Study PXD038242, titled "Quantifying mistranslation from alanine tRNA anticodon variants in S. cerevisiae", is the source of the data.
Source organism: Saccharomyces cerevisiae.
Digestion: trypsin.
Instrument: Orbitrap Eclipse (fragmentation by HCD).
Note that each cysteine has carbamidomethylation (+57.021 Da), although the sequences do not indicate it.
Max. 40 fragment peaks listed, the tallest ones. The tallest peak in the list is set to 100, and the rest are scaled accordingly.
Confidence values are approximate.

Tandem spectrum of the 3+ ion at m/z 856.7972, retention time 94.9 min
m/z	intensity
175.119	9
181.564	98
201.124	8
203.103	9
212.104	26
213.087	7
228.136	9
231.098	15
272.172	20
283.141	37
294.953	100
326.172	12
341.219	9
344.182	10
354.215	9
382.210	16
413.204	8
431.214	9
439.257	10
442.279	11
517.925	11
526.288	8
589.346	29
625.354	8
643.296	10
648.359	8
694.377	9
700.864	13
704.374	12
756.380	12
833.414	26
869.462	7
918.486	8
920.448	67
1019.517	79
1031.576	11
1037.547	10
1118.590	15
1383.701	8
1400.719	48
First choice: TELSPDIISVIPNAVVSEDFK[Acetyl]PR
Match confidence: very high, 99%
Mods: acetylation on K21 | Formula: C115H186N28O38 | Precursor error: +8.4 ppm | Share of listed intensity explained: 67% | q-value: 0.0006 | Source protein: Phosphatidylinositol N-acetylglucosaminyltransferase GPI3 subunit (SPT14, P32363) | Protein positions: 166-188 | Organism: Saccharomyces cerevisiae | Neutral mass: 2567.370 Da
Labelled peaks:
  175.119 y_1
  201.124 int(LS)
  203.103 a_2
  212.104 int(PN)
  213.087 b_2-18
  231.098 b_2
  272.172 y_2
  283.141 int(PNA)
  326.172 b_3-18
  344.182 b_3
  382.210 int(PNAV)
  413.204 b_4-18
  431.214 b_4
  439.257 int(PDII)
  442.279 y_3
  526.288 int(PDIIS)
  589.346 y_4
  625.354 int(PDIISV)
  643.296 b_6
  700.864 y_12^2
  704.374 y_5
  756.380 b_7
  833.414 y_6
  869.462 b_8
  920.448 y_7
  1019.517 y_8
  1037.547 b_10-18
  1118.590 y_9
  1383.701 y_12-17
  1400.719 y_12